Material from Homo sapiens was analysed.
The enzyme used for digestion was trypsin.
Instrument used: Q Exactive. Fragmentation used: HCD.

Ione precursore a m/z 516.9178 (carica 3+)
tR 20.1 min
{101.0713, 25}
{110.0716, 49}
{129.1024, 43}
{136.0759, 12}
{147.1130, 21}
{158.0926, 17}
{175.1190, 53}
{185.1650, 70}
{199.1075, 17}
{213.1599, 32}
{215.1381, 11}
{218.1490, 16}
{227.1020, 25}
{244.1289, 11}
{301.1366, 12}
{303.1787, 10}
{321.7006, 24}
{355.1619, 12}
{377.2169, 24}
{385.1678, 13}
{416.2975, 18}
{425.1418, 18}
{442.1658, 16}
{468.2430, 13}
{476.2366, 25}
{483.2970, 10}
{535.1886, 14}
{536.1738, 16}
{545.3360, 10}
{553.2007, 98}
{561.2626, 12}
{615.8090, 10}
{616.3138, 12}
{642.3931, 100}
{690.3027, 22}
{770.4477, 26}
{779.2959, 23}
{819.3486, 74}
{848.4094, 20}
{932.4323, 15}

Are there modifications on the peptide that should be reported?
Yep: deamidation on N2.

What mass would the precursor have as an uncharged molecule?
1547.732 Da, calculated as (m/z − 1.00728) × 3.

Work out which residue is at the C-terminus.
The residue is arginine (R).

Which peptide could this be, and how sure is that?
1) HN[+0.9840]GDQPEQPELKR (0.95)

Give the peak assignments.
175.1190 → y1
416.2975 → y3
545.3360 → y4
642.3931 → y5
321.7006 → y5++
770.4477 → y6
425.1418 → b4
553.2007 → b5
779.2959 → b7
158.0926 → y1-NH3
377.2169 → y6-NH3++
535.1886 → b5-H2O
536.1738 → b5-NH3
199.1075 → PE-CO internal
227.1020 → PE internal
355.1619 → QPE internal
468.2430 → QPEL internal
101.0713 → imm(Q)
110.0716 → imm(H)

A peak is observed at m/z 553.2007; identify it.
m/z 553.2007, ion b5, the first 5 residues (HNGDQ), charge 1+.

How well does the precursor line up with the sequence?
Theoretical m/z 516.9182; mass error -0.8 ppm.